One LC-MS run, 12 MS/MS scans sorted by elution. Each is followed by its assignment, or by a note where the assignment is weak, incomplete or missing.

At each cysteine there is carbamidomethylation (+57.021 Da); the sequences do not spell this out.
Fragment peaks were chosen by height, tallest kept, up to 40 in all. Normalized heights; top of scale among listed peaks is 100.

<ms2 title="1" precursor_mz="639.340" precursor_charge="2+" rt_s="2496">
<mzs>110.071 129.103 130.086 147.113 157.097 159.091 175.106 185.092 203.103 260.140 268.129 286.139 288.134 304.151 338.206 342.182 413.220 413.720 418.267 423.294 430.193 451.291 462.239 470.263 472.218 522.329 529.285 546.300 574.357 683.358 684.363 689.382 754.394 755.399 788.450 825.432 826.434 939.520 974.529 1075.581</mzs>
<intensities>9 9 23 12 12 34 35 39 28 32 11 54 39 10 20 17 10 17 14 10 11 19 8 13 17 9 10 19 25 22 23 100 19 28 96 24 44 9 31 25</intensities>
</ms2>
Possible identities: {"TTTWVN(+0.98)GVSALK": 0.99}
Matched intensity: 65%; Source protein: Ferritin (PSYICH_LOCUS2636, A0A9P0CF50)
Peak labels: y(1)-H2O (129.103) | y(1)-NH3 (130.086) | y(1) (147.113) | GV internal (157.097) | immonium W (159.091) | a(2) (175.106) | b(2)-H2O (185.092) | b(2) (203.103) | TW-CO internal (260.140) | b(3)-H2O (286.139) | TW internal (288.134) | b(3) (304.151) | y(4) (418.267) | b(4)-H2O (472.218) | y(10)-H2O++ (529.285) | y(6) (574.357) | y(7) (689.382) | y(8) (788.450) | y(9) (974.529) | y(10) (1075.581)

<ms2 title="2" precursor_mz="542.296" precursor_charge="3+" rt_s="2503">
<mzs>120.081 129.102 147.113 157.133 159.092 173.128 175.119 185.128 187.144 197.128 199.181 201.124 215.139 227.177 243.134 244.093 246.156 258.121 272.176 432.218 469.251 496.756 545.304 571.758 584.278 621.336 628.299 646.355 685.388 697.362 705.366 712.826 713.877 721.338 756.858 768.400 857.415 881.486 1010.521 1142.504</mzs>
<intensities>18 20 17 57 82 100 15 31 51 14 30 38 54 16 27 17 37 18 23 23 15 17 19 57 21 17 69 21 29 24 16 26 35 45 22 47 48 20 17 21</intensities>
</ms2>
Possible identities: {"TIGISNWGIHQIER as its M+1 isotope": 0.40, "anything else": 0.60}
Peak labels: immonium W (159.092) | y(1) (175.119) | a(2) (187.144) | b(2)-H2O (197.128) | b(2) (215.139) | y(4) (545.304) | y(12)++ (705.366)

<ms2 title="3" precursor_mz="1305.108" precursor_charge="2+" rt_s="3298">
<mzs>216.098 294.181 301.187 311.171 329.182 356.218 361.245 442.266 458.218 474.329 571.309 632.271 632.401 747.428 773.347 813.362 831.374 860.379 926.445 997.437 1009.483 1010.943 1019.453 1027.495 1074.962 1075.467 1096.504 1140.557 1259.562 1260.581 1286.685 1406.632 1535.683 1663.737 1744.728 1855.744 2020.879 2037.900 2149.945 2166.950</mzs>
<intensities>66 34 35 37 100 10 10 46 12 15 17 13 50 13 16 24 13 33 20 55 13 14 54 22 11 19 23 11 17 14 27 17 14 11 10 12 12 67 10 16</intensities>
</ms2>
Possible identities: {"NTLIEPNYQEFYVHSSYNDFK as its M+1 isotope": 0.99}
Matched intensity: 73%; Source protein: NADH dehydrogenase [ubiquinone] 1 alpha subcomplex subunit 13 (PSYICH_LOCUS1500, A0A9P0CHZ6)
Peak labels: b(2) (216.098) | y(2) (294.181) | a(3) (301.187) | b(3)-H2O (311.171) | b(3) (329.182) | LIE internal (356.218) | b(4) (442.266) | b(5) (571.309) | PNYQE internal (632.271) | y(6) (773.347) | y(7) (860.379) | y(8) (997.437) | y(16)-NH3++ (1010.943) | y(16)++ (1019.453) | y(17)-H2O++ (1074.962) | y(17)-NH3++ (1075.467) | y(9) (1096.504) | y(10) (1259.562) | y(11) (1406.632) | y(12) (1535.683) | y(13) (1663.737) | y(16)-NH3 (2020.879) | y(16) (2037.900) | y(17) (2166.950)

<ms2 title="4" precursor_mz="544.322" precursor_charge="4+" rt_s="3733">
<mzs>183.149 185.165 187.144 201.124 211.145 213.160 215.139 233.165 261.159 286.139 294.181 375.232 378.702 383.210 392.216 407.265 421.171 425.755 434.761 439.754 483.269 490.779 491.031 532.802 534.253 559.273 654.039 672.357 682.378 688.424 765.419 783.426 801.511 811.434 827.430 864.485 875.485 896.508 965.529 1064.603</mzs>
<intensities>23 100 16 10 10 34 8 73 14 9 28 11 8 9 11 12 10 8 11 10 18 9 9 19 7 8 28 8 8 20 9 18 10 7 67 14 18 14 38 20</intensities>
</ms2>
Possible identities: {"VLPLKDVETIVTDDKVIFK as its M+2 isotope": 0.99}
Matched intensity: 69%; Source protein: non-specific serine/threonine protein kinase (PSYICH_LOCUS4557, A0A9P0CR31)
Peak labels: LP-CO internal (183.149) | a(2) (185.165) | TI-CO internal (187.144) | VT internal (201.124) | LP internal (211.145) | b(2) (213.160) | TI internal (215.139) | IF-CO internal (233.165) | IF internal (261.159) | y(2) (294.181) | y(6)++ (375.232) | y(3) (407.265) | y(8)++ (483.269) | y(17)++++ (490.779) | y(17)++++ iso1 (491.031) | y(9)++ (532.802) | y(17)+++ (654.039) | PLKDVE internal (682.378) | y(14)++ (811.434) | y(7) (864.485) | y(15)++ (875.485) | y(8) (965.529) | y(9) (1064.603)

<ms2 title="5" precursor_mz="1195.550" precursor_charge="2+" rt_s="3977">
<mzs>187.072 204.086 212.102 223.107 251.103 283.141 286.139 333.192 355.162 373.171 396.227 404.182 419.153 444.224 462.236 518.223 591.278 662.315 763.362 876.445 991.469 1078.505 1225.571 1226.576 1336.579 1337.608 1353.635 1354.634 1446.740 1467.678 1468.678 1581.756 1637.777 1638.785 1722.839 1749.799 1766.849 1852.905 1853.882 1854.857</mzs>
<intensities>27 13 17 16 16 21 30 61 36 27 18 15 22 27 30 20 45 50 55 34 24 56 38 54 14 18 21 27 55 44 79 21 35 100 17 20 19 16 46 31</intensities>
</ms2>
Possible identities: {"GEVSYSQGLN(+0.98)QFSDLTAEEWK as its M+1 isotope": 0.75, "GEVSYSQ(+0.98)GLNQFSDLTAEEWK as its M+1 isotope": 0.10, "GEVSYSQGLNQ(+0.98)FSDLTAEEWK as its M+1 isotope": 0.05}
Source protein: Cathepsin propeptide inhibitor domain-containing protein (PSYICH_LOCUS2606, A0A9P0CL34)
Peak labels (top candidate): b(2) (187.072) | SY-CO internal (223.107) | SY internal (251.103) | b(3) (286.139) | y(2) (333.192) | b(4)-H2O (355.162) | b(4) (373.171) | y(3)-H2O (444.224) | y(3) (462.236) | b(5)-H2O (518.223) | y(4) (591.278) | y(5) (662.315) | y(6) (763.362) | y(7) (876.445) | y(8) (991.469) | y(9) (1078.505) | y(10) (1225.571) | y(10) iso1 (1226.576) | y(11) (1353.635) | y(11) iso1 (1354.634) | y(12) (1468.678) | y(13) (1581.756) | y(14) (1638.785) | y(15)-NH3 (1749.799) | y(15) (1766.849) | y(16) (1853.882)

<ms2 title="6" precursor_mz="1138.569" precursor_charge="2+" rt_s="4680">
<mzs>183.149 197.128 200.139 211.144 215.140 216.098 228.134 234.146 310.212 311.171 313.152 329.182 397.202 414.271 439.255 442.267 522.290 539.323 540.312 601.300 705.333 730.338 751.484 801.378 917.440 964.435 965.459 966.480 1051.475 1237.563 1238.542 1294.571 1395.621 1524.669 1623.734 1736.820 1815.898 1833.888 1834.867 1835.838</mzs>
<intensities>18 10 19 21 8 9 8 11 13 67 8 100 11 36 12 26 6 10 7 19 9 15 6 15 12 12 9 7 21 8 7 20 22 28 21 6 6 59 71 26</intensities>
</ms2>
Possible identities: {"ITNLPIVETGWSYAEGFYSK as its M+1 isotope": 0.99}
Matched intensity: 80%; Source protein: Lipid storage droplets surface-binding protein 1 (PSYICH_LOCUS9764, A0A9P0D0J3)
Peak labels: LP-CO internal (183.149) | b(2)-H2O (197.128) | NL-CO internal (200.139) | LP internal (211.144) | b(2) (215.140) | TN internal (216.098) | NL internal (228.134) | y(2) (234.146) | PIV internal (310.212) | b(3)-H2O (311.171) | b(3) (329.182) | a(4) (414.271) | PIVE internal (439.255) | b(4) (442.267) | b(5)-NH3 (522.290) | b(5) (539.323) | y(5) (601.300) | y(6) (730.338) | y(7) (801.378) | y(16)++ (917.440) | y(8) (964.435) | y(17)-NH3++ (965.459) | y(9) (1051.475) | y(10) (1237.563) | y(11) (1294.571) | y(12) (1395.621) | y(13) (1524.669) | y(14) (1623.734) | y(15) (1736.820) | y(16) (1833.888)

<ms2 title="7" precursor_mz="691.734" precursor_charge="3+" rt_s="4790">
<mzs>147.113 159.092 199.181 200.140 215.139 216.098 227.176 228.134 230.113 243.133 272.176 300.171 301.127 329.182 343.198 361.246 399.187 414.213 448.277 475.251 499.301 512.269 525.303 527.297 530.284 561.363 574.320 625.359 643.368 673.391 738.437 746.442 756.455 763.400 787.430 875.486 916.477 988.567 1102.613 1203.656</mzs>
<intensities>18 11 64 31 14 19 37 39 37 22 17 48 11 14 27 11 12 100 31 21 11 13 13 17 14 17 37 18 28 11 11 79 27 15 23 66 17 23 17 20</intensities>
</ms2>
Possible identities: {"LLESSLLITNLEGQISTLK as its M+1 isotope": 0.99}
Matched intensity: 61%; Source protein: Uncharacterized protein (PSYICH_LOCUS12847, A0A9P0GJL3)
Peak labels: y(1) (147.113) | a(2) (199.181) | NL-CO internal (200.140) | IT internal (215.139) | TN internal (216.098) | b(2) (227.176) | NL internal (228.134) | LE internal (243.133) | y(5)-H2O++ (272.176) | ITN internal (329.182) | y(3) (361.246) | y(4) (448.277) | b(5)-H2O (512.269) | b(5) (530.284) | y(5) (561.363) | b(6)-H2O (625.359) | b(6) (643.368) | b(7)-H2O (738.437) | y(7) (746.442) | b(7) (756.455) | y(8) (875.486) | y(9) (988.567) | y(10) (1102.613) | y(11) (1203.656)

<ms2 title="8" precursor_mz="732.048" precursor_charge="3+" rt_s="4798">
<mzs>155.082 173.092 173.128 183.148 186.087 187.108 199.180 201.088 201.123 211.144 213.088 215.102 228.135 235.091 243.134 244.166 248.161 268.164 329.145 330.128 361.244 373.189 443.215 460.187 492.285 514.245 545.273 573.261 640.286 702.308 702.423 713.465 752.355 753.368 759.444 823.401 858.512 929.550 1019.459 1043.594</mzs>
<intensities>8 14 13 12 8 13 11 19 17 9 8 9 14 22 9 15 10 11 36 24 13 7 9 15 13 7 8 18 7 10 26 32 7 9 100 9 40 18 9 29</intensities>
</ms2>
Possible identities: {"AEQMLETFSINAVGPLMLTK as its M+1 isotope": 0.99}
Matched intensity: 69%; Source protein: C-factor (PSYICH_LOCUS8435, A0A9P0CYM2)
Peak labels: GP internal (155.082) | a(2) (173.092) | SI-CO internal (173.128) | PL-CO internal (183.148) | NA internal (186.087) | b(2) (201.088) | SI internal (201.123) | PL internal (211.144) | IN internal (228.135) | LE internal (243.134) | y(2) (248.161) | GPL internal (268.164) | b(3) (329.145) | y(3) (361.244) | QML internal (373.189) | b(4) (460.187) | y(4) (492.285) | b(6) (702.308) | y(6) (702.423) | y(7) (759.444) | y(8) (858.512) | y(9) (929.550) | b(9)-H2O (1019.459) | y(10) (1043.594)

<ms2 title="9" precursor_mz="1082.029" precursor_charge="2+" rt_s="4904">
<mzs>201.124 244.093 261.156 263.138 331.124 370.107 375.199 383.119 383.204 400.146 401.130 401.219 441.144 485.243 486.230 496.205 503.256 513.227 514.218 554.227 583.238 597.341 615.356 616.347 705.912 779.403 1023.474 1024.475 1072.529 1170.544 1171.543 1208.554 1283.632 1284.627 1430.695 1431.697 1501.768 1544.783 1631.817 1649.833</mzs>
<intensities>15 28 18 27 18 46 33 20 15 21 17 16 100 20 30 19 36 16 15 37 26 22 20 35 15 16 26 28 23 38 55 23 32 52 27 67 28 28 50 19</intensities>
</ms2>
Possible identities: {"QDSSLSLFLFDEYLQNNK as its M+2 isotope": 0.99}
Matched intensity: 53%; Source protein: Ferritin (PSYICH_LOCUS2826, A0A9P0CJ53)
Peak labels: b(2) (244.093) | y(2) (261.156) | b(3) (331.124) | y(3) (375.199) | b(4)-H2O (400.146) | b(4)-NH3 (401.130) | y(4)-H2O (485.243) | y(4)-NH3 (486.230) | y(4) (503.256) | b(5)-H2O (513.227) | b(5)-NH3 (514.218) | y(5) (616.347) | y(6) (779.403) | y(8) (1023.474) | y(8) iso1 (1024.475) | y(9) (1170.544) | y(9) iso1 (1171.543) | y(10) (1283.632) | y(10) iso1 (1284.627) | y(11) (1430.695) | y(11) iso1 (1431.697)

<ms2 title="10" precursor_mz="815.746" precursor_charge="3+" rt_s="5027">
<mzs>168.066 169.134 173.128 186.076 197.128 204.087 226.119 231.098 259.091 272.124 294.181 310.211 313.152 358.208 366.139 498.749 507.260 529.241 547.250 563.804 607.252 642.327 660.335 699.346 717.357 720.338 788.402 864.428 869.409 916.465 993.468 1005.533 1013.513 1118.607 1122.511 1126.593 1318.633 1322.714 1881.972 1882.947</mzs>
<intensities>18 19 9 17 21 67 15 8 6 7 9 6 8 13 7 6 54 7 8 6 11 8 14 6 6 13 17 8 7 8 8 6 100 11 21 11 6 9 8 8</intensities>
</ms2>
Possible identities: {"EAAFQLGFEEPVIPQSMYIFK as its M+1 isotope": 0.99}
Matched intensity: 71%; Source protein: Uncharacterized protein (PSYICH_LOCUS15246, A0A9P0DCC4)
Peak labels: PV-CO internal (169.134) | PV internal (197.128) | PQ internal (226.119) | EE-CO internal (231.098) | EE internal (259.091) | b(3) (272.124) | y(2) (294.181) | PVI internal (310.211) | PQS internal (313.152) | y(8)-NH3++ (498.749) | y(8)++ (507.260) | b(5)-H2O (529.241) | b(5) (547.250) | y(9)++ (563.804) | PQSMY internal (607.252) | b(6)-H2O (642.327) | b(6) (660.335) | b(7)-H2O (699.346) | b(7) (717.357) | PQSMYI internal (720.338) | y(6) (788.402) | b(8) (864.428) | y(7) (916.465) | b(9) (993.468) | y(8) (1013.513) | b(10) (1122.511) | y(9) (1126.593) | b(12) (1318.633) | y(11) (1322.714)

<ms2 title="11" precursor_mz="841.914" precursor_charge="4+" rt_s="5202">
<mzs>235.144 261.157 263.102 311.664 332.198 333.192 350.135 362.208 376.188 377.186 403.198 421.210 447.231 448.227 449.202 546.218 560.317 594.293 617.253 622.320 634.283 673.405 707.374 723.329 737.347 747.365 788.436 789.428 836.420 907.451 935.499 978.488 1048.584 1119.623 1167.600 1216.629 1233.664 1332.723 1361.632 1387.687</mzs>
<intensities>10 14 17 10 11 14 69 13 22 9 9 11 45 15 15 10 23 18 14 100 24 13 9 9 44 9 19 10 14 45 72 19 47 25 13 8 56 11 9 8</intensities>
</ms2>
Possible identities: {"FDIAFLEPALQFCTHLVYGYAGIDPYTNK as its M+1 isotope": 0.80, "FDIAFLEPALQ(+0.98)FCTHLVYGYAGIDPYTNK": 0.10}
Either deamidation, or the instrument picked a heavier isotope.
Source protein: GH18 domain-containing protein (PSYICH_LOCUS14918, A0A9P0D5I4)
Peak labels (top candidate): y(2) (261.157) | b(2) (263.102) | y(5)++ (311.664) | IAF internal (332.198) | y(3) (362.208) | b(3) (376.188) | b(4) (447.231) | b(5) (594.293) | y(5) (622.320) | b(6) (707.374) | y(6) (737.347) | b(7) (836.420) | y(8) (907.451) | y(9) (978.488) | y(12) (1361.632)

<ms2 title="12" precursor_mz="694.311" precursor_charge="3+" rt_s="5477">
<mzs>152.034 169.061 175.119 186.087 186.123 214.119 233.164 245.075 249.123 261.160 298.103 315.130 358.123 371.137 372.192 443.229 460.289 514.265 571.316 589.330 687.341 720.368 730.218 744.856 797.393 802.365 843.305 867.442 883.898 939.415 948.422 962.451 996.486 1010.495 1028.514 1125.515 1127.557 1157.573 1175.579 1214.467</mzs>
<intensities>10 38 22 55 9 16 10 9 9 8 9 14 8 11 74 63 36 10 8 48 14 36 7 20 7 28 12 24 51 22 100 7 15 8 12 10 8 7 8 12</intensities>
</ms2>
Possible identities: {"GQEYDDLIEEFMESVVR and a sodium ion in place of a proton (+21.982 Da), position not fixed by the fragments": 0.90}
Source protein: Malic enzyme (PSYICH_LOCUS2304, A0A9P0CJJ4)
Peak labels: b(2)-NH3 (169.061) | y(1) (175.119) | b(2) (186.087) | b(3)-NH3 (298.103) | b(3) (315.130) | y(4) (460.289) | y(5)-H2O (571.316) | y(5) (589.330) | y(6) (720.368) | b(6) (730.218) | y(12)++ (744.856) | y(13)++ (802.365) | b(7) (843.305) | y(7) (867.442) | y(14)++ (883.898) | y(15)-H2O++ (939.415) | y(15)++ (948.422) | y(8) (996.486) | y(9) (1125.515) | b(10) (1214.467)

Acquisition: Species of origin: Psylliodes chrysocephalus. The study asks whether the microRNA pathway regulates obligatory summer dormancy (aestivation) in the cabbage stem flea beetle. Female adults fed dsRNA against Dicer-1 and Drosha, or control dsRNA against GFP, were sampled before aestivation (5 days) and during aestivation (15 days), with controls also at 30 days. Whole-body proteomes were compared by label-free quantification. Proteins were proteolysed with trypsin. Run on Q Exactive, fragmented with HCD.